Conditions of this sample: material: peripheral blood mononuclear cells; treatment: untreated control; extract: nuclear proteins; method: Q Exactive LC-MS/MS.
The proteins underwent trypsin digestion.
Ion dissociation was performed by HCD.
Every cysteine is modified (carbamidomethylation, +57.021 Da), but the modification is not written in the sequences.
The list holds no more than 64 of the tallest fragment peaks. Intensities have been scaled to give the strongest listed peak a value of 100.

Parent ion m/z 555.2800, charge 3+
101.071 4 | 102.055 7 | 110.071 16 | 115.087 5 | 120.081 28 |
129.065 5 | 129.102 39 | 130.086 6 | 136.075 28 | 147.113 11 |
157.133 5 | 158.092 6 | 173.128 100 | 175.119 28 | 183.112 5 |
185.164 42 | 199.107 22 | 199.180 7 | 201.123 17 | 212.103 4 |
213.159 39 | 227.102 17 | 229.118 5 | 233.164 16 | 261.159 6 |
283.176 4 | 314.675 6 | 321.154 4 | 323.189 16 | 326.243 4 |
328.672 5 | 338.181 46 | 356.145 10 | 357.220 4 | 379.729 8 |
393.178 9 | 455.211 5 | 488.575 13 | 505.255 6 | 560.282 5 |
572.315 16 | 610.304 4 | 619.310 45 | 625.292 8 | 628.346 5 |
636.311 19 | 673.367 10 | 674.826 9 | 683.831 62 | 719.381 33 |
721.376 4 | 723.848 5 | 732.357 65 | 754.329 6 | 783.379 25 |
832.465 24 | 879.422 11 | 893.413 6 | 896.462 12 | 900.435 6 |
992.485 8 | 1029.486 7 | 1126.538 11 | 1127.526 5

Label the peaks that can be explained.
m/z 102.055: imm. E
m/z 136.075: imm. Y
m/z 158.092: y1-NH3
m/z 173.128: a2
m/z 175.119: y1
m/z 183.112: b2-H2O
m/z 199.107: internal-PE-CO
m/z 201.123: b2
m/z 227.102: internal-PE
m/z 229.118: internal-EV
m/z 321.154: y2-NH3
m/z 338.181: y2
m/z 356.145: internal-PEE
m/z 455.211: internal-PEEV
m/z 488.575: y12(3+)
m/z 505.255: y8(2+)
m/z 610.304: y10-H2O(2+)
m/z 619.310: y10(2+)
m/z 625.292: y5
m/z 674.826: y11-H2O(2+)
m/z 683.831: y11(2+)
m/z 723.848: y12-NH3(2+)
m/z 732.357: y12(2+)
m/z 754.329: y6
m/z 893.413: y7-NH3
m/z 992.485: y8-NH3

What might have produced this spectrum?
#1 SLPEEVVRETGEYR	0.99